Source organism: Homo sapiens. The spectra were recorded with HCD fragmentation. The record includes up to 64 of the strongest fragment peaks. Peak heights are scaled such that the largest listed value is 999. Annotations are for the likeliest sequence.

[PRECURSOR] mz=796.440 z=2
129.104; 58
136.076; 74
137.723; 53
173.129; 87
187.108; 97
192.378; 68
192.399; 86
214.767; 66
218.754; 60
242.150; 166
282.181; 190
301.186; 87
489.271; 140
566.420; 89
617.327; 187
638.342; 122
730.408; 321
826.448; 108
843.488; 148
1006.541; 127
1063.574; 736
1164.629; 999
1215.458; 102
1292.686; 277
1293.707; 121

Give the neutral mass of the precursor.
It is 1590.865 Da, since (m/z − 1.00728) × 2 gives that value.

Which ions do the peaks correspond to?
m/z 129.10: y1-H2O+
m/z 136.08: immonium Y
m/z 187.11: b2+
m/z 242.15: IQ internal
m/z 282.18: b3-H2O+
m/z 301.19: y3+
m/z 489.27: y5+
m/z 617.33: y6+
m/z 638.34: y12-NH3++
m/z 730.41: y7+
m/z 843.49: y8+
m/z 1006.54: y9+
m/z 1063.57: y10+
m/z 1164.63: y11+
m/z 1292.69: y12+

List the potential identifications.
- VSIQTGYLIQSTGPK | almost certain

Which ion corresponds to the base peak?
The ion y11+ accounts for m/z 1164.629: the last 11 residues (TGYLIQSTGPK), charge 1+.

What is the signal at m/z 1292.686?
The m/z 1292.686 peak is y12+, meaning the last 12 residues (QTGYLIQSTGPK), charge 1+.

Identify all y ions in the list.
y3, y5, y6, y7, y8, y9, y10, y11 and y12.